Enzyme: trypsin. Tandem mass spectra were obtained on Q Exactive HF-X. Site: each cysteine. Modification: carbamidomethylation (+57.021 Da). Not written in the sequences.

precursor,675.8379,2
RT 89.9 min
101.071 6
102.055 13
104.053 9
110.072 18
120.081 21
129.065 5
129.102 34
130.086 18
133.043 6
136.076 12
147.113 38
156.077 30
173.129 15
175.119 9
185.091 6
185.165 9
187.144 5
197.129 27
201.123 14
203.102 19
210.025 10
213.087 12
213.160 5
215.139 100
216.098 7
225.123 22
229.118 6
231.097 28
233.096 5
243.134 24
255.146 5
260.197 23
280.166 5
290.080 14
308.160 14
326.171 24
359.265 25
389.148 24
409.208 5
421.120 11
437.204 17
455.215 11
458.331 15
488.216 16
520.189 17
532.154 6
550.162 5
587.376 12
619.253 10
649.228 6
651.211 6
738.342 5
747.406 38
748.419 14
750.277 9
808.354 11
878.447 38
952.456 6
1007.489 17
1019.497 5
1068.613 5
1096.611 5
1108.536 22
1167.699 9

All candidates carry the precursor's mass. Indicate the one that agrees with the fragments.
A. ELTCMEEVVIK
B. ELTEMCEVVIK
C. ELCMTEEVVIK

ELTEMCEVVIK, candidate B. Count the b and y ions that match: 8 for A, 10 for B and 7 for C.

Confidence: 0.99
Annotated peaks:
| m/z | ion |
|---|---|
| 102.055 | a1 |
| 104.053 | M immonium |
| 129.102 | y1-H2O |
| 130.086 | y1-NH3 |
| 133.043 | C(cam) immonium |
| 147.113 | y1 |
| 185.165 | internal-VI-CO |
| 201.123 | internal-EV-CO |
| 203.102 | internal-TE-CO |
| 213.087 | internal-TE-H2O |
| 213.160 | internal-VI |
| 215.139 | a2 |
| 225.123 | b2-H2O |
| 229.118 | internal-EV |
| 231.097 | internal-TE |
| 243.134 | b2 |
| 260.197 | y2 |
| 290.080 | internal-CE |
| 326.171 | b3-H2O |
| 359.265 | y3 |
| 389.148 | internal-CEV |
| 421.120 | internal-EMC |
| 455.215 | b4-H2O |
| 458.331 | y4 |
| 488.216 | internal-CEVV |
| 520.189 | internal-MCEV |
| 550.162 | internal-EMCE |
| 587.376 | y5 |
| 747.406 | y6 |
| 878.447 | y7 |
| 1007.489 | y8 |
| 1108.536 | y9 |